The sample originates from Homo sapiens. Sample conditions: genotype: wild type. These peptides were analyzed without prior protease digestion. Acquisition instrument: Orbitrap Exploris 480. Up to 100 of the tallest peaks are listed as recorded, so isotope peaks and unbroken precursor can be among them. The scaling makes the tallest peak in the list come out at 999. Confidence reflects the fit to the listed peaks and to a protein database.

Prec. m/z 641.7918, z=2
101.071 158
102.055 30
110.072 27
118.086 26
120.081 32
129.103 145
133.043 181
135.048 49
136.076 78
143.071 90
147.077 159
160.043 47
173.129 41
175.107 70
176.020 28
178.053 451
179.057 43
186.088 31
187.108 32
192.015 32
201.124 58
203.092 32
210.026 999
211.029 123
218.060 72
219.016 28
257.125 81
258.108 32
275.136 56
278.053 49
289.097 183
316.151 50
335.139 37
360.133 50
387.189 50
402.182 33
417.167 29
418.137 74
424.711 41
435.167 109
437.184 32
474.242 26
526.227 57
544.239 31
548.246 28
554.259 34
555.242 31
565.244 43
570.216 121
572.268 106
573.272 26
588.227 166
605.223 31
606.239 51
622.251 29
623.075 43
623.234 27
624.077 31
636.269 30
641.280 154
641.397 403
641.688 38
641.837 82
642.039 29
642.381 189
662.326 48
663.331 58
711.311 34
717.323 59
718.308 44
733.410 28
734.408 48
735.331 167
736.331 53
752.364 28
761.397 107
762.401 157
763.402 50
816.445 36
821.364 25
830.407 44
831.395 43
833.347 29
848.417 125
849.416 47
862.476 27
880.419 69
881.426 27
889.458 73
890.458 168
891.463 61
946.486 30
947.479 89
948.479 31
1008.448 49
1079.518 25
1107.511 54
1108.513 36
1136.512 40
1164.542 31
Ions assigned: 101.071 imm. Q, 133.043 imm. C(cam), 136.076 imm. Y, 147.077 y2, 173.129 a2, 201.124 b2, 257.125 y3-H2O, 258.108 y3-NH3, 275.136 y3, 316.151 b3, 360.133 internal C(cam)QA, 387.189 b4, 402.182 internal LC(cam)Q, 418.137 y4-NH3, 435.167 y4, 437.184 internal YLC(cam), 548.246 y5, 554.259 b6-H2O, 555.242 b6-NH3, 565.244 internal QYLC(cam), 572.268 b6, 573.272 b6 M+1, 711.311 y6, 717.323 b7-H2O, 718.308 b7-NH3, 735.331 b7, 736.331 b7 M+1, 830.407 b8-H2O, 831.395 b8-NH3, 848.417 b8, 849.416 b8 M+1, 1008.448 b9, 1108.513 a10, 1136.512 b10
Call: LSDAGQYLC(cam)QAG
Confidence: very high
Runners-up: n/a
Modified residues: carbamidomethylation on C9
Chemical formula: C53H83N15O20S
Protein match: Polymeric immunoglobulin receptor (PIGR, P01833)
Position in protein: 212-223
Species: Homo sapiens
Order taken from the database: L1-S2, G5-Q6, A11-G12